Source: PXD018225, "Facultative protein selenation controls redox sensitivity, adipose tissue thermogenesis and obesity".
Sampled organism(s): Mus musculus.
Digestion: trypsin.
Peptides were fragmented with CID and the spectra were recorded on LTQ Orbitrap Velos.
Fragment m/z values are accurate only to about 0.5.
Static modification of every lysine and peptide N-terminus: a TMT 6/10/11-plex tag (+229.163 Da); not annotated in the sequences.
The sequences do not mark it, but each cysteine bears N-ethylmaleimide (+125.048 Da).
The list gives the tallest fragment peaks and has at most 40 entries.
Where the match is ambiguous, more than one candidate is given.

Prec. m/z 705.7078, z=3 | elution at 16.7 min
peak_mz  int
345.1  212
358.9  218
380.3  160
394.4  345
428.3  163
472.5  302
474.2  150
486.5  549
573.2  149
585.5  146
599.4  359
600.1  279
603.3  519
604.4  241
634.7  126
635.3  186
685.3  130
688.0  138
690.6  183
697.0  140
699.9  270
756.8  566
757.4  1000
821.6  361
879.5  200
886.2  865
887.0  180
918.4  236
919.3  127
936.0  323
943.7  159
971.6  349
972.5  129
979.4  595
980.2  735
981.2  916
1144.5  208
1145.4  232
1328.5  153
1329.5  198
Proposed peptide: EKAPSPEAEDEEVAR
P(correct): 99%
Could also be: none in contention
Mods: only the fixed ones; Formula: C84[13C]8H149N21[15N]2O33; Monoisotopic mass: 2114.0897 Da; Precursor error: +5.6 ppm; Intensity explained: 50%; Bond coverage: 9 of 14; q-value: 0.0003; Source protein: Retinol dehydrogenase 13 (Rdh13, Q8CEE7); Position in protein: 293-307; Species: Mus musculus; Residues whose order the peaks leave open: E1-K2, P4-S5, P6-E7, E9-D10, A14-R15
Fragment ions:
- y3, 345.1
- b2++, 358.9
- b3++, 394.4
- y4, 474.2
- b5++, 486.5
- y10++, 573.2
- b7++, 599.4
- y5, 603.3
- y5 M+1, 604.4
- b8++, 635.3
- b10++, 756.8
- b11++, 821.6
- b12++, 886.2
- y8, 918.4
- y8 M+1, 919.3
- b13++, 936.0
- b5, 971.6
- b5 M+1, 972.5
- y10, 1144.5
- y12, 1328.5